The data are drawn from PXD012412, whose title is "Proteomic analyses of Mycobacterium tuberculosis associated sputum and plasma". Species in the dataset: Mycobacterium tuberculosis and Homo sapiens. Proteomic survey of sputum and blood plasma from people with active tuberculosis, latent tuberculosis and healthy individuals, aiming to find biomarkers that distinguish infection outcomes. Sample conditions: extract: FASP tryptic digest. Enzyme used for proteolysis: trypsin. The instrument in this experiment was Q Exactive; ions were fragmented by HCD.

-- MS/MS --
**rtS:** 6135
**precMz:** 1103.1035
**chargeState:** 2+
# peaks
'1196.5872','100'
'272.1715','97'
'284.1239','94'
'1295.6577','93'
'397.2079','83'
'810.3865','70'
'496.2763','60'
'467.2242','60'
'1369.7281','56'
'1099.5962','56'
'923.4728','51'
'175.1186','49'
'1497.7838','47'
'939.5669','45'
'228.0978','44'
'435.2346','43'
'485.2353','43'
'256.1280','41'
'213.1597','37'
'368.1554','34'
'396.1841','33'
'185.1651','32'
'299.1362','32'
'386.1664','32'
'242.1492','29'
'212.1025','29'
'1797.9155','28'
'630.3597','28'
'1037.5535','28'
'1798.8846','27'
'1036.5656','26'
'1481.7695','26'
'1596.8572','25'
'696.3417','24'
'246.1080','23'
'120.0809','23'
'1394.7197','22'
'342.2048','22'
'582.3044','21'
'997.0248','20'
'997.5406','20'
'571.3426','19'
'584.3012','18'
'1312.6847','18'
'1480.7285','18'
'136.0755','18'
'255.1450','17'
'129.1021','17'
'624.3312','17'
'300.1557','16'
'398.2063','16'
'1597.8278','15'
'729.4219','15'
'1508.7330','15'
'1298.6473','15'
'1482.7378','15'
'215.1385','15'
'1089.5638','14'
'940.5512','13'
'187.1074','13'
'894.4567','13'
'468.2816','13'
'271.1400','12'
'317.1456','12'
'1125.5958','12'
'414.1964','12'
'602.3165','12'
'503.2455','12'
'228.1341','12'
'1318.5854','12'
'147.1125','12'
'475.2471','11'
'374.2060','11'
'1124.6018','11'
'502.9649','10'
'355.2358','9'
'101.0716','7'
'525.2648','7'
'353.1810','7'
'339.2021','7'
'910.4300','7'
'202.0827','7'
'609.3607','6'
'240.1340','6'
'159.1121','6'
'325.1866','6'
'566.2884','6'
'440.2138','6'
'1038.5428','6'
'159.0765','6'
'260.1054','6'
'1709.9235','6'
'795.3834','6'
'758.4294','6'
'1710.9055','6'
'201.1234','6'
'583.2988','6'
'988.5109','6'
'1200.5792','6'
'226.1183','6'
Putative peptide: VLPE[Carbamidomethyl]LVQGNVC[Carbamidomethyl]PLVNEVLR
Posterior probability: 0.70
Also possible: n/a
Annotation:
* 101.0716 = imm Q
* 175.1186 = y1
* 185.1651 = a2
* 213.1597 = b2
* 271.1400 = int(GNV)
* 342.2048 = int(EVL)
* 397.2079 = int(LPE[Carbamidomethyl])
* 468.2816 = a4
* 496.2763 = b4
* 609.3607 = b5
* 624.3312 = int(PE[Carbamidomethyl]LVQ)
* 630.3597 = y5
* 729.4219 = y6
* 939.5669 = y8
* 988.5109 = y17-NH3^2
* 997.0248 = y17^2
* 1099.5962 = y9
* 1295.6577 = y11-NH3
* 1312.6847 = y11
* 1369.7281 = y12
* 1480.7285 = y13-NH3
* 1497.7838 = y13
* 1596.8572 = y14
* 1709.9235 = y15